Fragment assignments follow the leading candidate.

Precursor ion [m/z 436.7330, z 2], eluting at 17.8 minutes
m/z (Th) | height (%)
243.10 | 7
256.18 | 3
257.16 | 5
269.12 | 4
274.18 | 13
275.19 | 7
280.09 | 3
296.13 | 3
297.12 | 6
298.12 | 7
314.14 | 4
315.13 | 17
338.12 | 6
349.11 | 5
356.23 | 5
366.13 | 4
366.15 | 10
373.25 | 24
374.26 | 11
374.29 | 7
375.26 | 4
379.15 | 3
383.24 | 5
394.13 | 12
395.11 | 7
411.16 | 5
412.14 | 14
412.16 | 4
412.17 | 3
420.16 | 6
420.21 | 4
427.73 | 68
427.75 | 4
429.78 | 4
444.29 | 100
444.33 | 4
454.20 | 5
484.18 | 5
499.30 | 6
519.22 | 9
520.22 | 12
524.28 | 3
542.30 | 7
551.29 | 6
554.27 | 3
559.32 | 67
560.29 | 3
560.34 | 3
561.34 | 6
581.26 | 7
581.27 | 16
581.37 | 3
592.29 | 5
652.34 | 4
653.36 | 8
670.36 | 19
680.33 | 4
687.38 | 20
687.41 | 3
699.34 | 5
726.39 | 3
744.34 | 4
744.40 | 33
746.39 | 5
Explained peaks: {"y2-NH3": 257.16, "y2": 274.18, "b3-NH3": 297.12, "b3": 314.14, "int(QDA)": 315.13, "y3-NH3": 356.23, "y3": 373.25, "b4-H2O": 411.16, "b4-NH3": 412.14, "prec-H2O²⁺": 427.73, "y4": 444.29, "y5-NH3": 542.30, "y5": 559.32, "b6-H2O": 581.27, "y6-NH3": 670.36, "b7-H2O": 680.33, "y6": 687.38, "y7-H2O": 726.39, "y7": 744.40}
First choice: QGQDAVVR
Conf.: 99%
Modifications: none
Formula: C35H61N13O13
Monoisotopic mass: 871.4512 Da
Error: +0.3 ppm
Matched intensity: 64%
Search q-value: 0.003
Precursor neutral mass: 871.451 Da
Order taken from the database: V7-R8

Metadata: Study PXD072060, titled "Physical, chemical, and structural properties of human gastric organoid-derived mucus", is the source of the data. Organisms in this study: Homo sapiens and Sus scrofa domesticus. Cleavage enzyme: trypsin. Instrument | Bruker Daltonics timsTOF series.